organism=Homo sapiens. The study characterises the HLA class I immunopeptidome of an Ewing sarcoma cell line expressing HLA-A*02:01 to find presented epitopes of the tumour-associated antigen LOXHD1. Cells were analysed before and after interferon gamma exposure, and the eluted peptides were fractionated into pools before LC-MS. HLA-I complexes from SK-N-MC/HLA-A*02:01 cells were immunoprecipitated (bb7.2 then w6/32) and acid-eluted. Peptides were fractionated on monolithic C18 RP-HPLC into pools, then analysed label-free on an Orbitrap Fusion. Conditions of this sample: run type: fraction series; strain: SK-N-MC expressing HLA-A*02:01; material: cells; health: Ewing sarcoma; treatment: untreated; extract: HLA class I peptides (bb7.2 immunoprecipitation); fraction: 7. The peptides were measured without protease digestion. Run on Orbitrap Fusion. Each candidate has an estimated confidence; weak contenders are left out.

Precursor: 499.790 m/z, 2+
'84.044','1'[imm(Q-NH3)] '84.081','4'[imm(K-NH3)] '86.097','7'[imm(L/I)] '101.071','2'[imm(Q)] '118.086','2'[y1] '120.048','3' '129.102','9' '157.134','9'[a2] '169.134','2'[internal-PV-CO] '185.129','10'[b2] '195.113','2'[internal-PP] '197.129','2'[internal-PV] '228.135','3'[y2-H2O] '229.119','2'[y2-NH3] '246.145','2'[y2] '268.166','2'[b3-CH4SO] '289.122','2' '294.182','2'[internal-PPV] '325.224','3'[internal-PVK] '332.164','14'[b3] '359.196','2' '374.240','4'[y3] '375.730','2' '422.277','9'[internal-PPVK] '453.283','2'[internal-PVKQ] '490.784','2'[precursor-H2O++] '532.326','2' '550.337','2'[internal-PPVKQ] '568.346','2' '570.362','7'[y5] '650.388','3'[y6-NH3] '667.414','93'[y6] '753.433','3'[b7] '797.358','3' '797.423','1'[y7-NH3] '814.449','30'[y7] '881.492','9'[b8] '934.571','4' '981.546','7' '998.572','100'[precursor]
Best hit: ALM(ox)PPVKQV [very strong]
Modified residues: oxidation on M3 | Molecular formula: C45H79N11O12S | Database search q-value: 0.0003 | From protein: Rho GTPase-activating protein 12 (ARHGAP12, Q8IWW6) | Protein's organism: Homo sapiens | Observed mass: 997.565 Da